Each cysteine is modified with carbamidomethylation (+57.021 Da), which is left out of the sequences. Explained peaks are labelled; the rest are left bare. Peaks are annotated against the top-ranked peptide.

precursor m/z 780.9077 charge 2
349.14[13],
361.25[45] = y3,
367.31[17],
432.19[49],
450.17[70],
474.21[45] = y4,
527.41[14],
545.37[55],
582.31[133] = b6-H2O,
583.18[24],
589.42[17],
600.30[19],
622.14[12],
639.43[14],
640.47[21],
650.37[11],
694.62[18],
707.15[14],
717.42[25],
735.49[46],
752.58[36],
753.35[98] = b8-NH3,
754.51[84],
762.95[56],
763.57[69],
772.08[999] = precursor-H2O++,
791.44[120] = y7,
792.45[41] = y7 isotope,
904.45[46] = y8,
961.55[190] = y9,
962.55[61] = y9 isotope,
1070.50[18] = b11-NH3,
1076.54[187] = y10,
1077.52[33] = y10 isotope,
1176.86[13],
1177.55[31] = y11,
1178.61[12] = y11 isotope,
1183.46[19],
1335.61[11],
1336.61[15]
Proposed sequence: QPGTTN(deam)GLPGYLSVR (confidence 99%)
Modifications: deamidation on N6; Elemental formula: C68H109N19O23; Mass error: +4.1 ppm; Intensity explained: 74%; Backbone bonds with an ion: 7 of 14; Source protein: Uncharacterized protein (M408DRAFT_202700, A0A0C3B333); Species: Serendipita vermifera; Neutral mass: 1559.801 Da; Stretches of unproven order: Q1-T4, P9-Y11, S13-R15

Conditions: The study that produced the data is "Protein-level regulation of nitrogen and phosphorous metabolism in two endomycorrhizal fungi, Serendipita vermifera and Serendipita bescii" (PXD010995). The origin of the sample is Serendipita vermifera MAFF 305830. The study characterises how two endomycorrhizal Serendipitaceae fungi, Serendipita vermifera and Serendipita bescii, respond at the protein level to nitrogen or phosphorus starvation in vitro. Each fungus was grown in control, nitrogen-starved and phosphorus-starved conditions in biological triplicate, and the culture supernatant proteome was profiled, mostly with duplicate injections. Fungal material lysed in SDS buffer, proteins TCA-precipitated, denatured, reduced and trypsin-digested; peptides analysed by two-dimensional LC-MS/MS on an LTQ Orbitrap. Protein digestion was performed with trypsin. Fragment masses are of low resolution, good to about 0.5 m/z.